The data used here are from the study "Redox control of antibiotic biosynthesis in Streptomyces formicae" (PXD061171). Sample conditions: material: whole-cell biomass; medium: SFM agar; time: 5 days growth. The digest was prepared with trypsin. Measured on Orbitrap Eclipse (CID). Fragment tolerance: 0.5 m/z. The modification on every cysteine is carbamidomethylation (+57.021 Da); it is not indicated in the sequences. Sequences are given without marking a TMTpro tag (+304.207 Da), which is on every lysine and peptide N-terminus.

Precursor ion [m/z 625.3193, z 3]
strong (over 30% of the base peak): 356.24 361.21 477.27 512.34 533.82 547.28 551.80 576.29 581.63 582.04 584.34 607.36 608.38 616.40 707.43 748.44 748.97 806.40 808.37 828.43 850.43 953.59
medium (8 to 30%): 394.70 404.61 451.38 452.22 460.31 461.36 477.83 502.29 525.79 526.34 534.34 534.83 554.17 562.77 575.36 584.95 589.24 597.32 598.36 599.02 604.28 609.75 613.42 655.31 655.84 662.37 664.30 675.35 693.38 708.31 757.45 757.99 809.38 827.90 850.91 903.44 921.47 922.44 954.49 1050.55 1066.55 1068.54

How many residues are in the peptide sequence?
Peptide length = 13 residues.

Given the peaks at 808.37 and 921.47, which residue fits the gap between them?
Spacing 113.10 -> leucine or isoleucine (L/I), residue mass 113.08.

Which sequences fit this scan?
1) DGESLFLTCSVWR (0.99)

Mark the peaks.
| m/z | ion |
|---|---|
| 361.21 | y2 |
| 460.31 | y3 |
| 547.28 | y4 |
| 707.43 | y5 |
| 808.37 | y6 |
| 404.61 | y6(2+) |
| 921.47 | y7 |
| 461.36 | y7(2+) |
| 1068.54 | y8 |
| 693.38 | b4 |
| 806.40 | b5 |
| 953.59 | b6 |
| 1066.55 | b7 |
| 533.82 | b7(2+) |
| 584.34 | b8(2+) |
| 664.30 | b9(2+) |
| 757.45 | b11(2+) |
| 850.43 | b12(2+) |
| 675.35 | b4-18 |
| 575.36 | b8-18(2+) |
| 655.31 | b9-18(2+) |
| 748.44 | b11-18(2+) |
| 477.27 | b2 or b6(2+) |
| 708.31 | y5+i |
| 809.38 | y6+i |
| 922.44 | y7+i |
| 954.49 | b6+i |

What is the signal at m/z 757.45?
That's b11(2+) at m/z 757.45, in other words the first 11 residues (DGESLFLTCSV), charge 2+.

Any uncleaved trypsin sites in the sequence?
Count: 0.

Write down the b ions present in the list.
b4, b5, b6, b7, b8, b9, b11 and b12.

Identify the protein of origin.
Single-stranded DNA-binding protein (KY5_4036c, A0A291QC54), residues 49 to 61 (shared; other genes: 1).